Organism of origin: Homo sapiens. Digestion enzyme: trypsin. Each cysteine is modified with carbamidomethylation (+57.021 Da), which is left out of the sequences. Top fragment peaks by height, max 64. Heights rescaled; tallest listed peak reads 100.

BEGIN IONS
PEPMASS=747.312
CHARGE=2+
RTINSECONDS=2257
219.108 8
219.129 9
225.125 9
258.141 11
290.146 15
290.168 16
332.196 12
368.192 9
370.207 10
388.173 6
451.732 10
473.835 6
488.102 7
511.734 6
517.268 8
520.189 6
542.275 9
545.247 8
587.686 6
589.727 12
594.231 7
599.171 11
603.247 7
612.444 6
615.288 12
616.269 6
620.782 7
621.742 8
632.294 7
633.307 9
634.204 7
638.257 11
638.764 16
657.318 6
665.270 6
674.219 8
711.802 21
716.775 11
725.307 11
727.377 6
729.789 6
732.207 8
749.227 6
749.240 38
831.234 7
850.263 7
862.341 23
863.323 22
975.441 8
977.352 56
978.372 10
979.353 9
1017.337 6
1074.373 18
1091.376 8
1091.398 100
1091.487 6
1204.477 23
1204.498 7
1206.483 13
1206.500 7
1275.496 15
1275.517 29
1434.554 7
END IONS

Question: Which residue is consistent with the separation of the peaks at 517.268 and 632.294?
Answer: gap=115.026; residue=aspartate (D); residue mass=115.027

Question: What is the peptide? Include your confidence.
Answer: AFALNDLDDY[Phospho]EK (very strong, 99%)

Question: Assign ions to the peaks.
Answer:
258.14  y2-H2O
290.15  b3
332.20  FAL internal
517.27  b5
594.23  y9-NH3^2+
615.29  b6-NH3
632.29  b6
634.20  y4
638.26  y10^2+
638.76  y10^2+ isotope
711.80  y11^2+
727.38  b7-H2O
732.21  y5-NH3
749.24  y5
975.44  b9
977.35  y7
1074.37  y8-NH3
1091.40  y8
1204.48  y9
1275.52  y10

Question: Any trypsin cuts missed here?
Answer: No missed cleavages.

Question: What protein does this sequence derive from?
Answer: Tubulin--tyrosine ligase-like protein 12 (TTLL12, Q14166), residues 499 to 510.

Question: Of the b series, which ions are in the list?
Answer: b3, b5, b6 and b9.